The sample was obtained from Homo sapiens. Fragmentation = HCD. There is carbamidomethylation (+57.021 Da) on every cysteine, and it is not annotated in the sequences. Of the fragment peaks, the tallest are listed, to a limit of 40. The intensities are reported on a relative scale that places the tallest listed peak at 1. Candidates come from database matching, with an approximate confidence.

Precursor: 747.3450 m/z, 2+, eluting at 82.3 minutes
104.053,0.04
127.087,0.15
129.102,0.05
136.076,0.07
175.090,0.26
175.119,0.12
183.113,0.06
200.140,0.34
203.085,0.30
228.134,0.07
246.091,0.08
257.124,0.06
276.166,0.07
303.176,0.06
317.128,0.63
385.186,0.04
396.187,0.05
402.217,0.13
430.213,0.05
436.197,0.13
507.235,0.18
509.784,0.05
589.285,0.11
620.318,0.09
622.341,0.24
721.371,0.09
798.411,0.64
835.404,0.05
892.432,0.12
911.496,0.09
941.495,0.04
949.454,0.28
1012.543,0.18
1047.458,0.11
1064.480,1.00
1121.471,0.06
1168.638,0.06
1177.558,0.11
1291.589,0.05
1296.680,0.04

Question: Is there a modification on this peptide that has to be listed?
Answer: Yes. Present: deamidation on N5.

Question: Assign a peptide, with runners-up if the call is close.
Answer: AMNIN(deam)GGNTLACTR
Confidence in the match: firm, 99%

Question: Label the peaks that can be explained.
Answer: 175.119: y1; 276.166: y2; 436.197: y3; 507.235: y4; 620.318: y5; 721.371: y6; 835.404: y7; 892.432: y8; 949.454: y9; 1064.480: y10; 1177.558: y11; 589.285: y11(2+); 203.085: b2; 317.128: b3; 430.213: b4; 1047.458: y10-17; 175.090: a2; 402.217: a4; 200.140: int(NI-28); 228.134: int(NI); 246.091: int(MN); 104.053: M immonium

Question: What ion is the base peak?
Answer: The peak at m/z 1064.480 is the ion y10, which here means the last 10 residues (NGGNTLACTR), charge 1+.

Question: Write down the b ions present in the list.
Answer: b2, b3 and b4.